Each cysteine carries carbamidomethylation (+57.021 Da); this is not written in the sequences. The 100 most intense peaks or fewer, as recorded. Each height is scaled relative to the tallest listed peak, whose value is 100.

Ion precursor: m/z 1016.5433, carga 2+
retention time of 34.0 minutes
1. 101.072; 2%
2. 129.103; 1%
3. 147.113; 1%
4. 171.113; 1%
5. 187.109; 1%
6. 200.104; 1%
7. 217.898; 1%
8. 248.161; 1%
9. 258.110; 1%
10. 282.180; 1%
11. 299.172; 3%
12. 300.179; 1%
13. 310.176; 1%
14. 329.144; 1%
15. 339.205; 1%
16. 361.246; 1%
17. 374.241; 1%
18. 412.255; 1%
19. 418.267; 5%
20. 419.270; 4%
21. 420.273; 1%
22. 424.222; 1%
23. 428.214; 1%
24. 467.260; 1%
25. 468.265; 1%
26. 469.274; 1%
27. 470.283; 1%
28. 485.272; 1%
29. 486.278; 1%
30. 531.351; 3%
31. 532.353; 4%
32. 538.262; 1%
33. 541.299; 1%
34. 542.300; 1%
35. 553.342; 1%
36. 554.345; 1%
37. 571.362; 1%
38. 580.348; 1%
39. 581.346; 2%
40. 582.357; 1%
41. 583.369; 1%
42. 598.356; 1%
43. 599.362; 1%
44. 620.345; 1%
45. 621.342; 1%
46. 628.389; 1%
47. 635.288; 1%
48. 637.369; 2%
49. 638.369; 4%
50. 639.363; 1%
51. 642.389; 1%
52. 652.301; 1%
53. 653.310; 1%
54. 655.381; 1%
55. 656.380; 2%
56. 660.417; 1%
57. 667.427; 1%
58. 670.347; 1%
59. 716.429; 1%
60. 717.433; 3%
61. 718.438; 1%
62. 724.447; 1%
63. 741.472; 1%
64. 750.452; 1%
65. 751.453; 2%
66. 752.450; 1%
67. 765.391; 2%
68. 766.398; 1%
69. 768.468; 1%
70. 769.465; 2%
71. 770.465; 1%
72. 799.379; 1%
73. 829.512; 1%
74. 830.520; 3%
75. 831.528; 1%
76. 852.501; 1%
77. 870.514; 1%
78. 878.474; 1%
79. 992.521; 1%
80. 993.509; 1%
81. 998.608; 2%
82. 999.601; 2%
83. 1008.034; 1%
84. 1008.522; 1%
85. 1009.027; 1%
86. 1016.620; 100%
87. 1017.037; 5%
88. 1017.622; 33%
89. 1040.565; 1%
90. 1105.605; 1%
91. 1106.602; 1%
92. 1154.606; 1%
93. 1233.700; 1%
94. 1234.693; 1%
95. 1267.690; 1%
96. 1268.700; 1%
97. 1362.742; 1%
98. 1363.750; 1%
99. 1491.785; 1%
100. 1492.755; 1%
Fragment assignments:
b_3	299.172
y_6	765.391
imm Q	101.072
b_4	428.214
y_5	652.301
y_8	992.521
y_9	1105.605
y_1-H2O	129.103
int(EKLN)	485.272
y_2	310.176
b_9	1040.565
b_2	171.113
y_1	147.113
y_9 isotope	1106.602
y_10	1233.700
y_12	1491.785
y_11	1362.742
y_4	538.262
int(AQE)	329.144
y_11 isotope	1363.750
precursor-NH3(2+)	1008.034
b_5	541.299
y_5 isotope	653.310
y_7	878.474
b_7	799.379
y_6 isotope	766.398
b_6	670.347
y_3	424.222
b_10	1154.606
b_5 isotope	542.300
b_11	1267.690
b_11 isotope	1268.700
Best match: VAQELEEKLNILNNNYK
How sure: 0.99
Modified residues: none | Share of listed intensity explained: 12% | Backbone bonds with an ion: 15 of 16 | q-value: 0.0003 | Order not fixed by the main ion series: V1-A2

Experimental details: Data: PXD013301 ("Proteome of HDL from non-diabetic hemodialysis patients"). The biological material was derived from Homo sapiens. The study characterises the protein composition of HDL particles isolated from plasma of non-diabetic hemodialysis patients and compares it with HDL from healthy potential kidney donors. Label-free quantification identifies HDL proteins that are more or less abundant in hemodialysis patients. Sample details: material: HDL from plasma; clinical group: hemodialysis, non-diabetic. The protein sample was treated with trypsin for digestion. Run on Q Exactive.